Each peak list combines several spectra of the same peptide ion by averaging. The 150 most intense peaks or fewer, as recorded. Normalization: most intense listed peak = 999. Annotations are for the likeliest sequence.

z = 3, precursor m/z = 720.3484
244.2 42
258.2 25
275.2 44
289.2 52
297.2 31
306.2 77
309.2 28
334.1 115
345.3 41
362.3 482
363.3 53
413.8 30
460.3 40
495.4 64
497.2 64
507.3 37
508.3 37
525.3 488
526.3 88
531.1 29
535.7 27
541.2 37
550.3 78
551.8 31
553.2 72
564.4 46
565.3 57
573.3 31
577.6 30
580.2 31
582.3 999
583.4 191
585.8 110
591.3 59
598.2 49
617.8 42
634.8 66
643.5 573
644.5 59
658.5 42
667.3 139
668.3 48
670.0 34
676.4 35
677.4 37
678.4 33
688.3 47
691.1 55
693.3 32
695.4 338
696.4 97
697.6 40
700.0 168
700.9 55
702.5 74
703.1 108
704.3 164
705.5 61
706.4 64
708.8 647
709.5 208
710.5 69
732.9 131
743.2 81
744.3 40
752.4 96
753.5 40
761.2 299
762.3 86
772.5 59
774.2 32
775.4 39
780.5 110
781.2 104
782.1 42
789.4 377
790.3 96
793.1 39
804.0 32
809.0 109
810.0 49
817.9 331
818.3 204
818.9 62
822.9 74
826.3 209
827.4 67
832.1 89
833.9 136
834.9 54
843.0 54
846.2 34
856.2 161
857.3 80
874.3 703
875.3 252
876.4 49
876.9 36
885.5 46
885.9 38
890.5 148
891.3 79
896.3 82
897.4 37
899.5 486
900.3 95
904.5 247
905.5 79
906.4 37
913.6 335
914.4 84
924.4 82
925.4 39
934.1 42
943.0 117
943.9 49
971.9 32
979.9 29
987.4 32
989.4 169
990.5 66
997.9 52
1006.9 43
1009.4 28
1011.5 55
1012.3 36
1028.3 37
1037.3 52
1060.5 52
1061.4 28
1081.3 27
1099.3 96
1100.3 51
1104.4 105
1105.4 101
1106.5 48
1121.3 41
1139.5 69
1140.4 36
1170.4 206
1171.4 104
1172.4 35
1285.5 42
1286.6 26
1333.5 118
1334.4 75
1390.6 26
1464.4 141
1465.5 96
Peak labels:
  275.2 y2
  362.3 y3
  525.3 y4
  582.3 y5
  695.4 y6
  826.3 y7
  989.4 y8
  1060.5 y9
  1285.5 y12
  643.5 y12++
  700.0 y13++
  781.2 y14++
  832.1 y15++
  913.6 y16++
  334.1 b2
  497.2 b3
  598.2 b4
  761.2 b5
  874.3 b6
  1028.3 b8
  1099.3 b9
  1170.4 b10
  1333.5 b11
  667.3 b11++
  1464.4 b12
  732.9 b12++
  789.4 b13++
  817.9 b14++
  899.5 b15++
  943.0 b16++
  904.5 y16-H2O++
  743.2 b5-H2O
  856.2 b6-H2O
  780.5 b13-H2O++
  809.0 b14-H2O++
  890.5 b15-H2O++
  585.8 b10++ or y11-H2O++
  363.3 y3 isotope
  526.3 y4 isotope
  583.4 y5 isotope
  696.4 y6 isotope
  744.3 b5-H2O isotope
  762.3 b5 isotope
  827.4 y7 isotope
  857.3 b6-H2O isotope
  875.3 b6 isotope
  990.5 y8 isotope
  1061.4 y9 isotope
  1100.3 b9 isotope
  1171.4 b10 isotope
  1286.6 y12 isotope
  1334.4 b11 isotope
  1465.5 b12 isotope
Peptide: WFYTYLPGAAYMLGYSQK (prob. 99%)
Modifications: none
Molecular formula: C106H143N21O26S
Calculated monoisotopic mass: 2158.0234 Da
Matched intensity: 63%
Bond coverage: 14 of 17
Order not fixed by the main ion series: W1-F2, P7-G8, Q17-K18

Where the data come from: Organism: Gallus gallus. MS2 fragmentation method: CID. The fragment scans are low resolution (about ±0.5 m/z).